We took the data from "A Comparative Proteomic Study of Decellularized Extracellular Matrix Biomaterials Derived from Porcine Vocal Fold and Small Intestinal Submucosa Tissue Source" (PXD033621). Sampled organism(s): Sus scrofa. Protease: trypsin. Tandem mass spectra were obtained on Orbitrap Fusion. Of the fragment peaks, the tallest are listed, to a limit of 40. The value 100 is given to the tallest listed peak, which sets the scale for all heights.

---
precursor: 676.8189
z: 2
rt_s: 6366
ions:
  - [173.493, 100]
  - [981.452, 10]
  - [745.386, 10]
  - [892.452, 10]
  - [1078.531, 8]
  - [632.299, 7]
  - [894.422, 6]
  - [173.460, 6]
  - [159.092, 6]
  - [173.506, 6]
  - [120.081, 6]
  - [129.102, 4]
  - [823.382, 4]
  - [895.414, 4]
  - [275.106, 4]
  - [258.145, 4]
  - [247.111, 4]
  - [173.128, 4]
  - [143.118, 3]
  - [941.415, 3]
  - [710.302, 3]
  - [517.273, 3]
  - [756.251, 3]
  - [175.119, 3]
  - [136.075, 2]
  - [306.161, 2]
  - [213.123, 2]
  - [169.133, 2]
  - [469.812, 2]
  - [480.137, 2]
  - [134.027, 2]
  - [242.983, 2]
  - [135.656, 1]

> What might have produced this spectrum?
LC(+58.01)WFLDEAAAR (0.99)

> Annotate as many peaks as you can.
y1: 175.119
y5: 517.273
y6: 632.299
y7: 745.386
y8: 892.452
y9: 1078.531
b2: 275.106
a2: 247.111
imm F: 120.081
imm W: 159.092

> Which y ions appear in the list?
y1, y5, y6, y7, y8 and y9.